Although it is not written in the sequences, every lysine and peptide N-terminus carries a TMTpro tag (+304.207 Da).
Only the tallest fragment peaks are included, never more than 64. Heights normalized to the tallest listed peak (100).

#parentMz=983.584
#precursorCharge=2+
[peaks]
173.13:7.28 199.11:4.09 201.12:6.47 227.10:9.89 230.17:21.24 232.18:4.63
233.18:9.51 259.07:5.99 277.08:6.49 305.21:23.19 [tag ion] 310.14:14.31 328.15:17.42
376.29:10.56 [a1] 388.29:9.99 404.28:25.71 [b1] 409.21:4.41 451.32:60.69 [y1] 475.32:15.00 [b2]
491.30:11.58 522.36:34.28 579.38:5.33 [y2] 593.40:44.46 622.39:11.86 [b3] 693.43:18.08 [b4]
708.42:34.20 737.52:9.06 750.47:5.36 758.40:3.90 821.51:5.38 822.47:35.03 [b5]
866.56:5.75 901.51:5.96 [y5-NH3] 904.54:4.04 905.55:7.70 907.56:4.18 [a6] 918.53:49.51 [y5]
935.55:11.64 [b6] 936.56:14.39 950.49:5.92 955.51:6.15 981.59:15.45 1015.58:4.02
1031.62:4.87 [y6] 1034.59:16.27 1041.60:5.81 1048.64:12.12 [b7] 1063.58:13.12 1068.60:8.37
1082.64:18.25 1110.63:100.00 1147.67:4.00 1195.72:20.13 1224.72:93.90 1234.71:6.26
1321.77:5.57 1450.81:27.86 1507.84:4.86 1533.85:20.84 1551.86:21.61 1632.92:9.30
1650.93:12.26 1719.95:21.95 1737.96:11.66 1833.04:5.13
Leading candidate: VAFAEIIPQNQK (prob. 99%)
Modifications: only the fixed ones
Matched intensity: 28%
Protein: ATP synthase peripheral stalk subunit d, mitochondrial (ATP5PD, O75947)
Protein's organism: Homo sapiens
Neutral mass: 1965.153 Da
Termini: one end was not made by the enzyme
Order not fixed by the main ion series: P8-N10

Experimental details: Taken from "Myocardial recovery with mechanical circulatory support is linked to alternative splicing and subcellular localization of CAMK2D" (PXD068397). The sample derives from Homo sapiens. The sample was digested using trypsin. Analysis was carried out on Q Exactive HF-X. Note that fragments of known charge are reported as if singly charged.